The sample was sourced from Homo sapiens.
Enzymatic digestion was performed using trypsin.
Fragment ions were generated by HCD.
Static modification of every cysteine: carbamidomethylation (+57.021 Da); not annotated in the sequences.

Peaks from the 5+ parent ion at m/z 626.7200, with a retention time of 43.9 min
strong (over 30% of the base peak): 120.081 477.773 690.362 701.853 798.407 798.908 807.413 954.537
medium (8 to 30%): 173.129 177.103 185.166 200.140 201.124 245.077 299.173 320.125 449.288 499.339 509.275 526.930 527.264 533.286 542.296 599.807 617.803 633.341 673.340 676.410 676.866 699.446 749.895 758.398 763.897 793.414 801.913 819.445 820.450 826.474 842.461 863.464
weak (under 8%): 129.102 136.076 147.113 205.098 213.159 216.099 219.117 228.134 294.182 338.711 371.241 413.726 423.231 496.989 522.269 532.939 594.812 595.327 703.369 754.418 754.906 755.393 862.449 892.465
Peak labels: 147.113: y1, 499.339: y4, 954.537: y8, 477.773: y8++, 542.296: y9++, 599.807: y10++, 673.340: y11++, 701.853: y12++, 758.398: y13++, 801.913: y14++, 862.449: y24+++, 633.341: b13++, 690.362: b14++, 763.897: b15++, 807.413: b16++, 892.465: b18++, 129.102: y1-H2O, 533.286: y9-H2O++, 527.264: b5-NH3, 798.407: b16-H2O++, 173.129: internal SL-CO, 177.103: internal GF-CO, 185.166: internal VL-CO, 201.124: internal SL, 205.098: internal GF, 213.159: internal VL, 245.077: internal DE, 320.125: internal GFD, 120.081: F immonium, 798.908: b16-H2O++ M+1
Peptide call: NSSRVLRPPGGGSNFSLGFDEPTEQPVRK selected as M+1, 90%
Elemental formula: C135H214N42O44
Share of listed intensity explained: 67%
Protein's organism: Homo sapiens